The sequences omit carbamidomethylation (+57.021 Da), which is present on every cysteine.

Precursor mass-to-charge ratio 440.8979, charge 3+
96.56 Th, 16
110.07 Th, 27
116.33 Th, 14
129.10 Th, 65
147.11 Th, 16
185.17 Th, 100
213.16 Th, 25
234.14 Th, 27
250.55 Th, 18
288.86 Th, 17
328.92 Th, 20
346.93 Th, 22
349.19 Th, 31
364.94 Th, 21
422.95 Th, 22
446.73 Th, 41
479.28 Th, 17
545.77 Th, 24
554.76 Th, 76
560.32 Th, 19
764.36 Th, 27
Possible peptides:
1) LVTDKETHYSK | 99%
Calculated mass: 1319.6721 Da; Mass error: -0.2 ppm; Share of listed intensity explained: 66%; Bonds covered: 5 of 10; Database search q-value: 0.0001; Organism: Bacillus atrophaeus; Neutral mass: 1319.672 Da
Peak labels: imm. H at 110.07, y1-H2O at 129.10, y1 at 147.11, a2 at 185.17, b2 at 213.16, y2 at 234.14, y7++ at 446.73, y9-H2O++ at 545.77, y9++ at 554.76, y6 at 764.36

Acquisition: Species sampled: Bacillus atrophaeus ATCC 9372. Conditions of this sample: strain: ATCC 9372; material: spores; extract: SDS-PAGE single band, trypsin digest. Proteolysis was carried out with trypsin. Data were collected on Q Exactive HF.